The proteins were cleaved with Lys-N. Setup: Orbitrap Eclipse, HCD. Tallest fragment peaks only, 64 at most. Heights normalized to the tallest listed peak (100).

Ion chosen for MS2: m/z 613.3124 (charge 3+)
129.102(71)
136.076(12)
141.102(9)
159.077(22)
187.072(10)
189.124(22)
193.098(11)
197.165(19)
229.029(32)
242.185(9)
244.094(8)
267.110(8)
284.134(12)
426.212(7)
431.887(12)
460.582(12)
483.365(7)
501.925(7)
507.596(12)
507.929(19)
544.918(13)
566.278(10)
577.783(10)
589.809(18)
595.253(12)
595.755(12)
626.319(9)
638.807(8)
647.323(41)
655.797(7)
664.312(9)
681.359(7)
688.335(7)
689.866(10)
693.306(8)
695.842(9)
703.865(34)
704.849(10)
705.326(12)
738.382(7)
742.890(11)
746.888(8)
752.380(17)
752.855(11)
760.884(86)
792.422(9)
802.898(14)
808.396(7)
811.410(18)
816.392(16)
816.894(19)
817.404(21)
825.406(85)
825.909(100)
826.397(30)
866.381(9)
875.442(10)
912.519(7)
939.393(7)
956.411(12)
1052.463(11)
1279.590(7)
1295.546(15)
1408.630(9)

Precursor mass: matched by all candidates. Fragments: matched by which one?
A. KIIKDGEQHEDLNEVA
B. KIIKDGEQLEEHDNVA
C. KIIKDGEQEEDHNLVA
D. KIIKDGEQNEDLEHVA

Best fit: A
Ion types: b and y; matched: 9 for A, 5 for B, 5 for C and 5 for D.

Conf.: 0.99
Fragment ions:
825.91 → b14^2 iso1
760.88 → b13^2
825.41 → b14^2
647.32 → b11^2
703.87 → b12^2
189.12 → y2
816.89 → b14-NH3^2
589.81 → b10^2
752.38 → b13-NH3^2
816.39 → b14-H2O^2
242.19 → b2
638.81 → b11-NH3^2
912.52 → b8
483.37 → b4